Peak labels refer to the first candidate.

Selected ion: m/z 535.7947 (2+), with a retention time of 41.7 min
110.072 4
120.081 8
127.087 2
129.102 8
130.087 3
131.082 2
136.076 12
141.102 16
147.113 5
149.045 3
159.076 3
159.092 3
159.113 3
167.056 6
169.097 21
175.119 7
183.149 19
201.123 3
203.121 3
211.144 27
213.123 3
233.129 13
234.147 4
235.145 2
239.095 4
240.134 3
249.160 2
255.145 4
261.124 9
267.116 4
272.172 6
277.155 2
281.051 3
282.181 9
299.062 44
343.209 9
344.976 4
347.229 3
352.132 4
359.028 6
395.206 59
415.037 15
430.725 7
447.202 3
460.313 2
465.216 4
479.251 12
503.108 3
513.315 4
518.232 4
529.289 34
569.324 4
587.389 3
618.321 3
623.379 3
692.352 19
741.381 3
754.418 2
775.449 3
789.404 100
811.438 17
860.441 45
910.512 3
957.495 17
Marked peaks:
y1	175.119
y2	272.172
y3	343.209
y4	529.289
y5	692.352
y6	789.404
y6^2	395.206
y7	860.441
y7^2	430.725
y8	957.495
y8^2	479.251
b2	211.144
b3	282.181
y2-NH3	255.145
a2	183.149
PA-CO internal	141.102
PA internal	169.097
PY-CO internal	233.129
PY internal	261.124
PYW internal	447.202
immonium Y	136.076
immonium W	159.092
Proposed peptide: LPAPYWAPR
Confidence: firm, 99%
Mods: none
Calculated monoisotopic mass: 1069.5709 Da
Precursor error: +3.7 ppm
Share of listed intensity explained: 67%
Bonds covered: 8 of 8
Source protein: Farnesyl pyrophosphate synthase (FDPS, P14324)
Precursor neutral mass: 1069.575 Da

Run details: Species sampled: Homo sapiens. The experiment used HCD for fragmentation.